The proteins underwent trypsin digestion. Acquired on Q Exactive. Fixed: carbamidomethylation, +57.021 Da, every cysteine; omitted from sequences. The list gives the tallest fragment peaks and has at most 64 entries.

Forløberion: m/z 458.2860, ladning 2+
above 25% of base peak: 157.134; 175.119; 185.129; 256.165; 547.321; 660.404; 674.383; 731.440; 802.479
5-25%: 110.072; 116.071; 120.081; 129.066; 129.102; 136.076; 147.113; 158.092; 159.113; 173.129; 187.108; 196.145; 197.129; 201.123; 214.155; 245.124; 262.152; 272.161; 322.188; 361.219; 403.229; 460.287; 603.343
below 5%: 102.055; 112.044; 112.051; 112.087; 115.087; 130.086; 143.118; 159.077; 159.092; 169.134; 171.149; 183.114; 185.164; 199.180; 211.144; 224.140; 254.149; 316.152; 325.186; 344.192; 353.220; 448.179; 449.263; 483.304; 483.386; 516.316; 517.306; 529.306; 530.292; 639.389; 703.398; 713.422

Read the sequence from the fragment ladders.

The precursor's neutral mass is 914.557 Da, given m/z 458.2860 and charge 2+.

y series | from C-terminus | start H2O + H+ (19.018):
y1 175.119: +156.101 = R
y2 262.152: +87.033 = S
y3 361.219: +99.067 = V
y4 460.287: +99.068 = V
y5 547.321: +87.034 = S
y6 660.404: +113.083 = L/I
y7 731.440: +71.036 = A
y8 802.479: +71.039 = A
Delta (MH+ - last y): 113.09 = L/I

From the N-terminus, the b series, with one proton (1.007) as its origin:
b2 185.129: +184.122 = a gap that may be A + L/I (this step gives no order)
b3 256.165: +71.036 = A

LAAISVVSR, calculated mass 914.555 Da, is the peptide that was matched. Caveat: nothing in these steps tells L from I.

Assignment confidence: 0.99
Annotated peaks:
m/z 175.119: y1+ +R
m/z 262.152: y2+ +S
m/z 361.219: y3+ +V
m/z 460.287: y4+ +V
m/z 547.321: y5+ +S
m/z 660.404: y6+ +I
m/z 731.440: y7+ +A
m/z 802.479: y8+ +A
m/z 185.129: b2+ +LA
m/z 256.165: b3+ +A
m/z 158.092: y1-NH3+
m/z 245.124: y2-NH3+
m/z 344.192: y3-NH3+
m/z 529.306: y5-H2O+
m/z 530.292: y5-NH3+
m/z 157.134: a2+
m/z 159.113: int. SV-CO
m/z 173.129: int. IS-CO
m/z 183.114: int. IS-H2O
m/z 187.108: int. SV
m/z 201.123: int. IS
m/z 254.149: int. AIS-H2O
m/z 272.161: int. AIS
m/z 112.087: R-NH3 immonium
Another precursor seems to contribute: QIASIIDR, 2+, precursor 458.27. Ions: y3+ 403.229, y4+ 516.316, y5+ 603.343, y6+ 674.383